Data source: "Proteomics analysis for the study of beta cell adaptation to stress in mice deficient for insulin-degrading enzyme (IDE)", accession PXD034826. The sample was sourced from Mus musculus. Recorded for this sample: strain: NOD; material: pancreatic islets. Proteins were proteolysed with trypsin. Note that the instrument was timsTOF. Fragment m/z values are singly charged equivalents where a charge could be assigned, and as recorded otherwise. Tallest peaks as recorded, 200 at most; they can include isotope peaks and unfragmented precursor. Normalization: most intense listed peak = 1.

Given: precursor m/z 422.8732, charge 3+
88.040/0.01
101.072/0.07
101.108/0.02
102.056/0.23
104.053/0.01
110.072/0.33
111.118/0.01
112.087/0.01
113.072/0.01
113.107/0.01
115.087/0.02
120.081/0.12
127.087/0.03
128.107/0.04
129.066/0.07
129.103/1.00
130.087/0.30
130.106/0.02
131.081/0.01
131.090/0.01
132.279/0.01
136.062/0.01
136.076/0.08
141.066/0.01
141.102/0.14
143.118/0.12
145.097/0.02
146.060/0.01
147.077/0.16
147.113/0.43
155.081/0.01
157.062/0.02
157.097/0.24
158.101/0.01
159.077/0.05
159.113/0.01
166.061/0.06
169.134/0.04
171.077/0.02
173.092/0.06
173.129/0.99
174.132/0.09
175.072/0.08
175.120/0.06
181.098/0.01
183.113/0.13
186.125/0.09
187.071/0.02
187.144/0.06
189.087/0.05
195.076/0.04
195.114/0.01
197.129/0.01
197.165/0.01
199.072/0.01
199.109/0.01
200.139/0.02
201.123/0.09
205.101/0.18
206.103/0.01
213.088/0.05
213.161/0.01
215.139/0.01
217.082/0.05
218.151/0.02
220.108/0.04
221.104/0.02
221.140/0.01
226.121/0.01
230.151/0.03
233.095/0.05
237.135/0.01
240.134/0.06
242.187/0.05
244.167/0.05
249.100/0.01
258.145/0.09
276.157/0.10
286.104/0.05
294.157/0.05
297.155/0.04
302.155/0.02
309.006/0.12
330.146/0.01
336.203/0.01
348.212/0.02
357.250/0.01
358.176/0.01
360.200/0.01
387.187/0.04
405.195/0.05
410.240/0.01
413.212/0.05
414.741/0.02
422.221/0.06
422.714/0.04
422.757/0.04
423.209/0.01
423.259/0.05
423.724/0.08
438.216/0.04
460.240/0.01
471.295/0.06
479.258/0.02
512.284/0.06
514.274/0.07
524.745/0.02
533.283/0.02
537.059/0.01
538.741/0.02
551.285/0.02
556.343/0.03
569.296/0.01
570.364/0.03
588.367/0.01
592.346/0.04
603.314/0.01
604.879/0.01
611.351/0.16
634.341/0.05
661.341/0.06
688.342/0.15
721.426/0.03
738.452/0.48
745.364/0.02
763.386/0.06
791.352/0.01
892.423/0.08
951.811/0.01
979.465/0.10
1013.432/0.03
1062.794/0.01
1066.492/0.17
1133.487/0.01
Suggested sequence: SLSSEETKEEK [0.99]
Formula: C51H87N13O24
Calculated mass: 1265.5987 Da
Error: -0.7 ppm
Bonds covered: 9 of 10
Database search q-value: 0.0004
Protein: Steroid receptor RNA activator 1 (Sra1, Q80VJ2)
Position in protein: 193-203
Organism: Mus musculus
Neutral mass: 1265.598 Da
Residues whose order the peaks leave open: S1-L2
Ions assigned:
ion	m/z
y1+	147.113
y2+	276.157
y3+	405.195
y4+	533.283
y5+	634.341
y6+	763.386
y7+	892.423
y8+	979.465
y9+	1066.492
b2+	201.123
y1-H2O+	129.103
y1-NH3+	130.087
y2-H2O+	258.145
y3-H2O+	387.187
y6-H2O+	745.364
y9-H2O++	524.745
b2-H2O+	183.113
a2+	173.129
imm. K	101.108
imm. E	102.056
y1-H2O+ M+1	130.106
y1-NH3+ M+1	131.090
a2+ M+1	174.132